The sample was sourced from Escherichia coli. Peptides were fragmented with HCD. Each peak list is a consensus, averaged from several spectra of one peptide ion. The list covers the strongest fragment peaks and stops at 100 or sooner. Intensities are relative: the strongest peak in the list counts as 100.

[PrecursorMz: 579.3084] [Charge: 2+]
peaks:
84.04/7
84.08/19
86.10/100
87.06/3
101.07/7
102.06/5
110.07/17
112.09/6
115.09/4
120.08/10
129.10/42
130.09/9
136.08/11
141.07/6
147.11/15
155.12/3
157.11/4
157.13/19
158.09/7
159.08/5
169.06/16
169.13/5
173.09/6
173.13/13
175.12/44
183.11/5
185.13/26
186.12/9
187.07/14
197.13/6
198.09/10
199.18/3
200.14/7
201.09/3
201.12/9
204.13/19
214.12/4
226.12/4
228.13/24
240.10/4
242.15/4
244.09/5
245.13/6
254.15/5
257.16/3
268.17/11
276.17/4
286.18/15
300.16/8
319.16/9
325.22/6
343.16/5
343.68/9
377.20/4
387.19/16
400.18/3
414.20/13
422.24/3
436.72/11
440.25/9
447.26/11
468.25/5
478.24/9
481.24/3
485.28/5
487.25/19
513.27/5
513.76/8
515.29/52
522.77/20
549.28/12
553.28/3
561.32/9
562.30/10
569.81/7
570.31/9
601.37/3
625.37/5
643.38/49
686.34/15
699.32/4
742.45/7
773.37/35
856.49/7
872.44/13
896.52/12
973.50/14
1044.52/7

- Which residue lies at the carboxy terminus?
  Arginine, written R.

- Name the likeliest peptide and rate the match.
  IATVSHC(cam)ITR, almost certain, 99%

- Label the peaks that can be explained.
  86.10 imm. L/I | 110.07 imm. H | 112.09 imm. R-17 | 157.11 y(1)-18 | 157.13 a(2) | 158.09 y(1)-17 | 173.09 internal AT | 173.13 internal TV-28 | 175.12 y(1) | 183.11 internal TV-18 | 185.13 b(2) | 201.12 internal TV | 268.17 b(3)-18 | 276.17 y(2) | 286.18 b(3) | 343.68 y(5)^2 | 387.19 y(6)^2 | 436.72 y(7)^2 | 478.24 y(8)-18^2 | 487.25 y(8)^2 | 513.76 y(9)-18^2 | 522.77 y(9)^2 | 549.28 y(4) | 686.34 y(5) | 773.37 y(6) | 872.44 y(7) | 973.50 y(8) | 1044.52 y(9)

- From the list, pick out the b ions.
  b2 and b3.